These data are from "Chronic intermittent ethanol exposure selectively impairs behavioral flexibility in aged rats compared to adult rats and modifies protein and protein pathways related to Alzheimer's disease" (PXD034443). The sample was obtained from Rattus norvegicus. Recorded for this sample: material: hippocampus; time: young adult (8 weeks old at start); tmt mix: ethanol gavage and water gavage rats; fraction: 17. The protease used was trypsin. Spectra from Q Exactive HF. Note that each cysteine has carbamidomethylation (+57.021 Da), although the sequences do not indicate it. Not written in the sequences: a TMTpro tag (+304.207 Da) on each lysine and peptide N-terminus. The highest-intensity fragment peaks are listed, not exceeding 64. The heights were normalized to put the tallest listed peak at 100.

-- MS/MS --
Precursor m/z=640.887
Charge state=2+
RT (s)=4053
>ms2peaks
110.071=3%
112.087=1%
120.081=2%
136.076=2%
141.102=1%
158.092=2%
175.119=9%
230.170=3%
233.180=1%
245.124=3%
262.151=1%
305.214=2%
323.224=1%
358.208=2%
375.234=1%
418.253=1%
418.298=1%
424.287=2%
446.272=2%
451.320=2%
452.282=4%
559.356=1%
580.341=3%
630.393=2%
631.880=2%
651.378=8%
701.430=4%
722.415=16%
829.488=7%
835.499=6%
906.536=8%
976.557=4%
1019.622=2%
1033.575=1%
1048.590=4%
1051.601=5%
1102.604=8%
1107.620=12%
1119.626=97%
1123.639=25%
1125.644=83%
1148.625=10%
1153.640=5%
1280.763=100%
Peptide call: FQAALALSR (0.99)
Elemental formula: C52[13C]7H98N14[15N]2O15 | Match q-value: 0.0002 | Stretches of unproven order: none
Identified fragments: {"1280.763": "prec", "722.415": "b4", "175.119": "y1", "651.378": "b3", "906.536": "b6", "829.488": "y8", "835.499": "b5", "452.282": "b1", "701.430": "y7", "580.341": "b2", "245.124": "y2-NH3", "631.880": "prec-H2O^2+", "630.393": "y6", "305.214": "cleaved tag", "424.287": "a1", "158.092": "y1-NH3", "120.081": "imm. F", "358.208": "y3-NH3", "1019.622": "b7", "446.272": "y4", "559.356": "y5", "262.151": "y2", "112.087": "imm. R-NH3", "375.234": "y3"}